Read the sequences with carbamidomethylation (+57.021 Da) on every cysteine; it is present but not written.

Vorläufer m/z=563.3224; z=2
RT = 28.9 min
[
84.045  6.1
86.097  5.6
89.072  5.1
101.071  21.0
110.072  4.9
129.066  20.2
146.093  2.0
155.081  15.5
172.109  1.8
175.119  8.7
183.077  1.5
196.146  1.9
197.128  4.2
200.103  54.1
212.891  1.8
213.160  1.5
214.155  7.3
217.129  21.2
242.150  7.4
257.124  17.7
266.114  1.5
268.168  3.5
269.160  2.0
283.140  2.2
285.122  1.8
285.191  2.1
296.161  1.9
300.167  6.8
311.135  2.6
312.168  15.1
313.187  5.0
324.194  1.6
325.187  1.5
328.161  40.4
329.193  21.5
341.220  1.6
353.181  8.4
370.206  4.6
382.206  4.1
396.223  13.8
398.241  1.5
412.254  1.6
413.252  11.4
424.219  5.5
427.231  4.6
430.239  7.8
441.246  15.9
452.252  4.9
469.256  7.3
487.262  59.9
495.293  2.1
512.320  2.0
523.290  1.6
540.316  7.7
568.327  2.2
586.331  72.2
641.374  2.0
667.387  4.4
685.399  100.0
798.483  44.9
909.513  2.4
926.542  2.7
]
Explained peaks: 175.119 is y1 +R, 329.193 is y3 +PG, 430.239 is y4 +T, 487.262 is y5 +G, 586.331 is y6 +V, 685.399 is y7 +V, 798.483 is y8 +I, 926.542 is y9 +Q, 129.066 is b2 +AG, 200.103 is b3 +A, 328.161 is b4 +Q, 441.246 is b5 +I, 540.316 is b6 +V, 312.168 is y3-17, 469.256 is y5-18, 667.387 is y7-18, 909.513 is y9-17, 311.135 is b4-17, 424.219 is b5-17, 523.290 is b6-17, 101.071 is a2, 172.109 is a3, 300.167 is a4, 413.252 is a5, 512.320 is a6, 155.081 is PG internal, 213.160 is IV internal, 214.155 is QI-28 internal, 242.150 is QI internal, 257.124 is GAQ internal, 313.187 is AQI internal, 341.220 is QIV internal, 370.206 is GAQI internal, 412.254 is AQIV internal, 84.045 is immonium Q-17, 86.097 is immonium L/I
Candidates, best first:
* AGAQIVVGTPGR - near certain
Modifications: none | Elemental formula: C48H84N16O15 | Theoretical neutral mass: 1124.6302 Da | Precursor error: +0.0 ppm | Intensity explained: 85% | Neutral mass: 1124.630 Da

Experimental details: Sample species: Microbacterium sp. Experimental condition: strain: HG3. The proteins had been digested by trypsin. The measurements were made on Q Exactive HF.